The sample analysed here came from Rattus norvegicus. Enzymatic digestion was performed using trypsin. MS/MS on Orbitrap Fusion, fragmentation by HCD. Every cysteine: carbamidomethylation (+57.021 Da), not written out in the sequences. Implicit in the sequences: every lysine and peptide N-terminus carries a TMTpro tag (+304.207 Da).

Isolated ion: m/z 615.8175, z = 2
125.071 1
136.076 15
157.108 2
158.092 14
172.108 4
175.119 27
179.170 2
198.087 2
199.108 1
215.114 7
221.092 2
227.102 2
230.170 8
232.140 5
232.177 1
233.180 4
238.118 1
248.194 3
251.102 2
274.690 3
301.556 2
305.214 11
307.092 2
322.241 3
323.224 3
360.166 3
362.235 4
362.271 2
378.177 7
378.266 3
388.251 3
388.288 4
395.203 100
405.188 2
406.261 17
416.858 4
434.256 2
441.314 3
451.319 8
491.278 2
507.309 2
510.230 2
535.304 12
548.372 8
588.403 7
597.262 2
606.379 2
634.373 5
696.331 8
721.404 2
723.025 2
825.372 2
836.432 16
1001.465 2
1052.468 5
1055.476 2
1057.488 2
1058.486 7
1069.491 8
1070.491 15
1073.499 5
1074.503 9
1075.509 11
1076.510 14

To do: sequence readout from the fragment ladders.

Precursor m/z 615.8175, charge 2+, neutral mass 1229.620 Da.

Stepping through the y ions from the C-terminus, beginning from water plus a proton (19.018):
y1 175.119: +156.101 = R
y2 232.140: +57.021 = G
y3 395.203: +163.063 = Y
y4 510.230: +115.027 = D
y5 597.262: +87.032 = S
y6 696.331: +99.069 = V
y7 825.372: +129.041 = E
Delta (MH+ - last y): 405.26 = T with the terminal +304.21

Reading the b ions from the N-terminus, with a proton (1.007) as the start:
b1 406.261: +405.254 = T with the terminal +304.21
b2 535.304: +129.043 = E
b3 634.373: +99.069 = V
b4 721.404: +87.031 = S
b5 836.432: +115.028 = D
From the end of the b ladder to the whole peptide (MH+, less water): 376.19 = a gap that this step does not resolve

Match: TEVSDYGR, calculated mass 1229.621 Da.

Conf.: 0.99
Peak identities:
  136.08 imm Y
  157.11 y1-H2O
  158.09 y1-NH3
  175.12 y1
  215.11 y2-NH3
  221.09 internal YG
  232.14 y2
  305.21 whole tag
  378.18 y3-NH3
  378.27 a1
  395.20 y3
  406.26 b1
  507.31 a2
  510.23 y4
  535.30 b2
  597.26 y5
  606.38 a3
  634.37 b3
  696.33 y6
  721.40 b4
  825.37 y7
  836.43 b5